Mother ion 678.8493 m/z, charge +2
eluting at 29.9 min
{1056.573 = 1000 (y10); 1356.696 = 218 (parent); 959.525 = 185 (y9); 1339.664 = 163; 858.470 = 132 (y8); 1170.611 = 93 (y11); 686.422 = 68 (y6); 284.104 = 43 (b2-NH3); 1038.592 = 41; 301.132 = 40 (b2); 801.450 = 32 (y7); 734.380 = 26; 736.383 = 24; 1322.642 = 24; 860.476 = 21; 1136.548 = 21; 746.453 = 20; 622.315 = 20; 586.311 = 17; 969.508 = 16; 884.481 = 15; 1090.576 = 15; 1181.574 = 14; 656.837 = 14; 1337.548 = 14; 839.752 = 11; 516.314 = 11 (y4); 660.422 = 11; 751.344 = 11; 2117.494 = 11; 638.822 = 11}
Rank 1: WNPTGN[Deamidated]GLLVER
Match probability: 0.99
Mods: deamidation on N6
Elemental formula: C60H93N17O19
Precursor mass error: +0.5 ppm
Bonds covered: 7 of 11
Observed mass: 1355.684 Da

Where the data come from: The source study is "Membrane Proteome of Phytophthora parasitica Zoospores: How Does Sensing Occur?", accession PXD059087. Sample origin: Phytophthora nicotianae. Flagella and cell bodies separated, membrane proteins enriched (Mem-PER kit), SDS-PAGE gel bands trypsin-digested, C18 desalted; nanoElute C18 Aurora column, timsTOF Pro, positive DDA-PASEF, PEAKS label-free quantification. Recorded for this sample: material: zoospore flagella membrane fraction; time: zoospore stage; medium: V8 liquid medium, then 2% water agar for 7 days, zoospores released in water; extract: membrane-enriched (Mem-PER), SDS-PAGE gel band in-gel tryptic digest. The enzyme used for digestion was trypsin. The mass spectrometer was timsTOF Pro.